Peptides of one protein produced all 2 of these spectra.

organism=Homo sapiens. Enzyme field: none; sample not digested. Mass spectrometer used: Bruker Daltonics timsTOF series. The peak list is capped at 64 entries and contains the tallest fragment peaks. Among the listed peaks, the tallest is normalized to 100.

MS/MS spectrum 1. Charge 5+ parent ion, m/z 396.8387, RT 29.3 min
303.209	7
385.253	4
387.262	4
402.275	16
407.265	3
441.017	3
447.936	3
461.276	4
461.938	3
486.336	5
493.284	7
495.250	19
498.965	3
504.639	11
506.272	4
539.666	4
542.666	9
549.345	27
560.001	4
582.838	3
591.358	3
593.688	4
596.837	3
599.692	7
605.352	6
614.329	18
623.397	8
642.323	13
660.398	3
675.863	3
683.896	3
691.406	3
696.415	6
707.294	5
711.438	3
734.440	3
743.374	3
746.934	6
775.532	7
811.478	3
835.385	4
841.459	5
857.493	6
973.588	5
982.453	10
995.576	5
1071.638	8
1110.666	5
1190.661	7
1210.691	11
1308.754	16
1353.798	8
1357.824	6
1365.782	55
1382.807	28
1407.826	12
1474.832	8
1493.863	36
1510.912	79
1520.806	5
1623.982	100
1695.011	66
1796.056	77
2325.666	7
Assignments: y3 = 387.262, y4 = 486.336, b14(3+) = 498.965, y10-NH3(2+) = 605.352, y5 = 623.397, b9 = 811.478, y7 = 857.493, y11-NH3 = 1308.754, b13 = 1357.824, y12-NH3 = 1365.782, y12 = 1382.807, y13-NH3 = 1493.863, y13 = 1510.912, y14 = 1623.982, y15 = 1695.011, y16 = 1796.056
Best hit: AITAIKGVGRRYAHVVLR (confidence 90%)

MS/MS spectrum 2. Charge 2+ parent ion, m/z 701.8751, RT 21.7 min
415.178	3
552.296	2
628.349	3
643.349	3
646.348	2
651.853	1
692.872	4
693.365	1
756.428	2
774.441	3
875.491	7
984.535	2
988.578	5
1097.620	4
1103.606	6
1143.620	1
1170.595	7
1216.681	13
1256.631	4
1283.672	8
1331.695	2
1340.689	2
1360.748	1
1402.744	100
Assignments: b4 = 415.178, y10(2+) = 552.296, y6-H2O = 628.349, y6 = 646.348, prec-H2O(2+) = 692.872, prec-NH3(2+) = 693.365, y7-H2O = 756.428, y7 = 774.441, y8 = 875.491, b9 = 984.535, y9 = 988.578, y10 = 1103.606, b11 = 1170.595, y11 = 1216.681, b12 = 1283.672, y12 = 1331.695, prec = 1402.744
Best hit: ADIDLTKRAGELT (confidence 99%)

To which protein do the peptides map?
Small ribosomal subunit protein uS13 (RPS18, P62269).

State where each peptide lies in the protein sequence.
AITAIKGVGRRYAHVVLR (29-46), ADIDLTKRAGELT (48-60).

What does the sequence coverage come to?
Out of 152 residues, 31; that is 20%.